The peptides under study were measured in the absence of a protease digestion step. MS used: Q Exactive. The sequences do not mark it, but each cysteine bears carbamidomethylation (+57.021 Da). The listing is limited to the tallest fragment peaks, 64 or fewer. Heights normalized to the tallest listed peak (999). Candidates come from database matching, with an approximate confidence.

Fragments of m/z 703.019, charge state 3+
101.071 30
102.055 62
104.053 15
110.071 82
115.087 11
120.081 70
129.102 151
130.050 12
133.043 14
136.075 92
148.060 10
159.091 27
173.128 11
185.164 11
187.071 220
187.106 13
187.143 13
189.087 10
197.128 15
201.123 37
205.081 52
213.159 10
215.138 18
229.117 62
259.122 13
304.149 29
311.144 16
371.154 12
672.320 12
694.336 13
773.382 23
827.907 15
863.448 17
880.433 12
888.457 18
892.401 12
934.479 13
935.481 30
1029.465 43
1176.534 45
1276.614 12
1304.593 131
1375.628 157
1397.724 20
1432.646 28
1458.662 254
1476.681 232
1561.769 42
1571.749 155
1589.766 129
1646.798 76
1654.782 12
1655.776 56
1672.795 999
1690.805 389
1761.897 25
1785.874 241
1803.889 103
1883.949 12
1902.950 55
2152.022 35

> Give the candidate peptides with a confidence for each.
CQINRYGHFQATITIVEG
Posterior probability: 99%
Next best: none found

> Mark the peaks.
205.081 = y2, 304.149 = y3, 672.320 = b5, 892.401 = b7, 1029.465 = b8, 1176.534 = b9, 1304.593 = b10, 1375.628 = b11, 1476.681 = b12, 1589.766 = b13, 1690.805 = b14, 1803.889 = b15, 1902.950 = b16, 187.071 = y2-H2O, 1458.662 = b12-H2O, 1571.749 = b13-H2O, 1672.795 = b14-H2O, 1785.874 = b15-H2O, 133.043 = a1, 1561.769 = a13, 185.164 = internal IV-CO, 187.143 = internal TI-CO, 197.128 = internal TI-H2O, 201.123 = internal VE-CO, 213.159 = internal IV, 215.138 = internal TI, 229.117 = internal VE, 101.071 = immonium Q, 102.055 = immonium E, 110.071 = immonium H, 120.081 = immonium F, 136.075 = immonium Y

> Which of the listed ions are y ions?
y2 and y3.

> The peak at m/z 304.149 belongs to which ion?
The ion observed at m/z 304.149 is y3. It represents the last 3 residues (VEG), charge 1+.